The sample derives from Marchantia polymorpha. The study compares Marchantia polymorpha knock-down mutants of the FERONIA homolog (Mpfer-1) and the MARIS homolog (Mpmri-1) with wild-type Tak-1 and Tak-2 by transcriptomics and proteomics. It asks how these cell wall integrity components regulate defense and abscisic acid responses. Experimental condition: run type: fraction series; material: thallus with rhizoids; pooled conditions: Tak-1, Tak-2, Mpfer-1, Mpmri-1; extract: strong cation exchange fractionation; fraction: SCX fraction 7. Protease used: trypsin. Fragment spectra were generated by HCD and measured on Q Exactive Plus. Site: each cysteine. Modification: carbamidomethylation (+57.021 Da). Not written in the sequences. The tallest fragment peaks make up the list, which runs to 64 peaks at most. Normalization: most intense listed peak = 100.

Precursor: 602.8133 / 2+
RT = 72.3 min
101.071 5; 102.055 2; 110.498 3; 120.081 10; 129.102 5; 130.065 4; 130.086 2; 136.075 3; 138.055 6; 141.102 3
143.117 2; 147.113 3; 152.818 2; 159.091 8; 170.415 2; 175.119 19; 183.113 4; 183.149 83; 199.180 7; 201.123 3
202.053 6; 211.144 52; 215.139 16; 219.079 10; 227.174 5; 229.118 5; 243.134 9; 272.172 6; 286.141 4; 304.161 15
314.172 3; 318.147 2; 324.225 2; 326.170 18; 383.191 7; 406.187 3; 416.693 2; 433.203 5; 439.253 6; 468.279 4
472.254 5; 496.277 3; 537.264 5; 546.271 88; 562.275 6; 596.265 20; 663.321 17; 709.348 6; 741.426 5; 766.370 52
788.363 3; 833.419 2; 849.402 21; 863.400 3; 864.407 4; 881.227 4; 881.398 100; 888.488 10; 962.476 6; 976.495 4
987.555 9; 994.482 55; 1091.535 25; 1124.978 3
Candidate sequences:
  LPIDGLYEER: almost certain
Mass error: -1.2 ppm | Cleavages seen: 9 of 9 | Measured neutral mass: 1203.612 Da | Order not shown by the fragments: none
Annotation:
- 102.055: immonium E
- 136.075: immonium Y
- 175.119: y1
- 183.149: a2
- 201.123: internal-ID-CO
- 211.144: b2
- 229.118: internal-ID
- 286.141: internal-IDG
- 304.161: y2
- 324.225: b3
- 326.170: internal-PID
- 383.191: internal-PIDG
- 433.203: y3
- 439.253: b4
- 468.279: a5
- 496.277: b5
- 537.264: y9-H2O^2
- 546.271: y9^2
- 596.265: y4
- 709.348: y5
- 766.370: y6
- 881.398: y7
- 994.482: y8
- 1091.535: y9